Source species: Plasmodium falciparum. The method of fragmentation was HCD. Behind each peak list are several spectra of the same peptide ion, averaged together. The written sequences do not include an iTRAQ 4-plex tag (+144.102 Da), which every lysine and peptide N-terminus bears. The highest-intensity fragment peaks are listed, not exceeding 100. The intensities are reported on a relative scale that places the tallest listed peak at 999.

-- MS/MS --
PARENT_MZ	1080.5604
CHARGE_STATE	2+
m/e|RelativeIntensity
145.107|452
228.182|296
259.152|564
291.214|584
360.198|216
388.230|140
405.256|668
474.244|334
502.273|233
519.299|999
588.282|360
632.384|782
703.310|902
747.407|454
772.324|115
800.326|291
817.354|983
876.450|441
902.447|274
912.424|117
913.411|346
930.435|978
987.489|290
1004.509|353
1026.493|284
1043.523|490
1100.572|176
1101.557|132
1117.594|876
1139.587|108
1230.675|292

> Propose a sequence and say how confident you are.
NTNNDNLILQEDINNK
Posterior probability: 99%

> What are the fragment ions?
y1 291.214; y2 405.256; y3 519.299; y4 632.384; y5 747.407; y6 876.450; y7 1004.509; y8 1117.594; y9 1230.675; b1 259.152; b2 360.198; b3 474.244; b4 588.282; b5 703.310; b6 817.354; b7 930.435; b8 1043.523; y2-NH3 388.230; y3-NH3 502.273; y7-NH3 987.489; y8-NH3 1100.572; b6-NH3 800.326; b7-H2O 912.424; b7-NH3 913.411; b8-NH3 1026.493; b9-NH3 1139.587; a7 902.447; tag ion 145.107; y8-NH3 isotope 1101.557

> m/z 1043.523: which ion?
The identity of the m/z 1043.523 peak is b8: the first 8 residues (NTNNDNLI), charge 1+.